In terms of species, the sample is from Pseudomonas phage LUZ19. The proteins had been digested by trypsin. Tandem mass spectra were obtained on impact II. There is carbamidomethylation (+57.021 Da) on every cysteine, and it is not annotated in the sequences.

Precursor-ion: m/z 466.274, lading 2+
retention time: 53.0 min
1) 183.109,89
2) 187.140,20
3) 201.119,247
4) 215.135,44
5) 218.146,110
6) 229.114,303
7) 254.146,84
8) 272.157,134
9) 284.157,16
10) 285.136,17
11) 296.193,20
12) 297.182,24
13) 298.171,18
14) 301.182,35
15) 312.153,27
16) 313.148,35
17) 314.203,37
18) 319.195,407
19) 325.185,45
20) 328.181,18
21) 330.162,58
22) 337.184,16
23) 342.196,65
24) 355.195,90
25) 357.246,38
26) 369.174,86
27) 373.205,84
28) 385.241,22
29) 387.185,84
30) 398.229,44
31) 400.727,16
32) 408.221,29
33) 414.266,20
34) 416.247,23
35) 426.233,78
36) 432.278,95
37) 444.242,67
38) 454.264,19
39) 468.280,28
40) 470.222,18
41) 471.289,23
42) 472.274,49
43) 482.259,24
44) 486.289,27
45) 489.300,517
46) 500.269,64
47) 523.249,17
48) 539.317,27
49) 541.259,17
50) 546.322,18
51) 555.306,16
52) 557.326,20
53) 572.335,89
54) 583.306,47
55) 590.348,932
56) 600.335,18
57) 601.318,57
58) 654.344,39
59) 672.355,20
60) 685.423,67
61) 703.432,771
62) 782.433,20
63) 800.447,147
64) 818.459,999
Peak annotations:
ion	m/z
y2+	218.146
y3+	319.195
y4+	432.278
y5+	489.300
y6+	590.348
y7+	703.432
y8+	818.459
b2+	229.114
b3+	342.196
b5+	500.269
y3-H2O+	301.182
y4-H2O+	414.266
y5-H2O+	471.289
y5-NH3+	472.274
y6-H2O+	572.335
y7-H2O+	685.423
y8-H2O+	800.447
y8-H2O++	400.727
b5-H2O+	482.259
a2+	201.119
a3+	314.203
internal LTG-H2O	254.146
internal LTG	272.157
internal DLT-H2O	312.153
internal DLT	330.162
internal TGLT	373.205
internal LTGL	385.241
internal DLTG	387.185
Plausible peptides: {"LDLTGLTAK": 0.99}
Calculated mass: 930.5386 Da | Backbone bonds with an ion: 7 of 8 | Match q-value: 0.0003 | Protein match: Major capsid protein (gp32, A9J7B7) | Residues: 158-166 | Species: Pseudomonas phage | Observed mass: 930.533 Da | Residues the ladder does not order: A8-K9